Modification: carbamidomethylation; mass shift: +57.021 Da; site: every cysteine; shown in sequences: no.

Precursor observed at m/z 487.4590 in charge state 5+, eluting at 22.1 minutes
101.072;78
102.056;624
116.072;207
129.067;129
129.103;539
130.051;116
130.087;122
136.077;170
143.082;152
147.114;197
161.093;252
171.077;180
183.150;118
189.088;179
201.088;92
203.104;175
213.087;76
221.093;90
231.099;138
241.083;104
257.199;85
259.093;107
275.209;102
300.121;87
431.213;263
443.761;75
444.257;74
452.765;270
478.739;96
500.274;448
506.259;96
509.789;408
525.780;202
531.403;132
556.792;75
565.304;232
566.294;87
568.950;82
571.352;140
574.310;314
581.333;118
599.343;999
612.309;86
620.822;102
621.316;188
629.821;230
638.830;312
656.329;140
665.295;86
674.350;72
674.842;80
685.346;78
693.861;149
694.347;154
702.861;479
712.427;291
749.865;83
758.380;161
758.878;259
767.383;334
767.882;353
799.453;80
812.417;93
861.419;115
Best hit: KLEEVLSTEGAEENGNSDKKKK
Posterior probability: 99%
Competing matches: none
Mass error: +7.9 ppm | Intensity explained: 79% | Species: Homo sapiens | Observed mass: 2432.259 Da
Identified fragments: 101.072 (int GA-28); 102.056 (Imm-E); 129.067 (int GA); 129.103 (y_1-18); 130.087 (y_1-17); 147.114 (y_1); 161.093 (int ST-28); 171.077 (int ST-18); 189.088 (int ST); 201.088 (int AE); 203.104 (int TE-28); 213.087 (int TE-18); 231.099 (int TE); 241.083 (int EE-18); 257.199 (y_2-18); 259.093 (int EE); 275.209 (y_2); 431.213 (int LSTE); 443.761 (y_8-18^2); 444.257 (y_8-17^2); 452.765 (y_8^2); 500.274 (b_4); 509.789 (y_9^2); 531.403 (y_4); 565.304 (y_10-18^2); 574.310 (y_10^2); 581.333 (b_5-18); 599.343 (b_5); 612.309 (y_17^3); 629.821 (y_11-18^2); 638.830 (y_11^2); 674.350 (y_12^2); 693.861 (y_13-18^2); 694.347 (y_13-17^2); 702.861 (y_13^2); 712.427 (b_6); 758.380 (y_14-18^2); 758.878 (y_14-18^2 iso1); 767.383 (y_14^2); 767.882 (y_14^2 iso1); 799.453 (b_7); 861.419 (y_16^2)

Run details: In terms of species, the sample is from Homo sapiens. Recorded for this sample: extract: whole proteome; method: triplex SILAC (light/medium/heavy), basic reversed-phase fractionation, Q Exactive; silac mix: light DMSO, medium lenalidomide 1 uM, heavy lenalidomide 10 uM; fraction: 15. enzyme=trypsin. For these spectra the fragmentation method was HCD.